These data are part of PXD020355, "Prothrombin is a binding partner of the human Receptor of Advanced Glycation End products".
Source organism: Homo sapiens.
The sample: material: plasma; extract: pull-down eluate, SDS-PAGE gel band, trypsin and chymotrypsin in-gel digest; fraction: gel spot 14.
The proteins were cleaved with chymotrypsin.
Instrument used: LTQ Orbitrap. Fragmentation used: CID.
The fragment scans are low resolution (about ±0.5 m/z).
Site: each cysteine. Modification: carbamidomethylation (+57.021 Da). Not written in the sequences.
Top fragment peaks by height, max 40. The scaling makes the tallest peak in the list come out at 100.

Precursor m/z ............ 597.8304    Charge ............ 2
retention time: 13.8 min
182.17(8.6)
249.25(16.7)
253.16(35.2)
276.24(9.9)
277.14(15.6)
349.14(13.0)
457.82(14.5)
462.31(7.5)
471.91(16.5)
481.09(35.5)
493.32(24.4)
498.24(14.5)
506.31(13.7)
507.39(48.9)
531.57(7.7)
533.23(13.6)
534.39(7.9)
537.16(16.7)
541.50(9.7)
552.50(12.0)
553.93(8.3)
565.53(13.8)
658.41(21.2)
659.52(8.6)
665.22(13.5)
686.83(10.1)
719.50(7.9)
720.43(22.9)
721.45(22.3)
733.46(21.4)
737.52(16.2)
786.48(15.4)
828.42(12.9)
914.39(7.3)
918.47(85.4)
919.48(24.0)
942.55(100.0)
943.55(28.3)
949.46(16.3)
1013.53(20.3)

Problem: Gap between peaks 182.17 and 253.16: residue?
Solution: The spacing of 70.99 matches alanine (A), whose residue mass is 71.04.

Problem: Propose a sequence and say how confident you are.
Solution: IYGKPVQGVAY
Estimated probability: 0.99

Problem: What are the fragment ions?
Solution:
182.17: y1
253.16: y2
537.16: y5
733.46: y7
918.47: y9
541.50: y10++
277.14: b2
462.31: b4
658.41: b6
786.48: b7
942.55: b9
471.91: b9++
1013.53: b10
507.39: b10++
249.25: a2
659.52: b6 iso1
919.48: y9 iso1
943.55: b9 iso1

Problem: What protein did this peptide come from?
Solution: Complement C4-A (C4A, P0C0L4), residues 271 to 281; number of other genes with the same peptide: 1.

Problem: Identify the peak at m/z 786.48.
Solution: m/z 786.48 is due to b7, that is, the first 7 residues (IYGKPVQ), charge 1+.

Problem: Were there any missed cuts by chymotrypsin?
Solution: 1 in total, after Y2.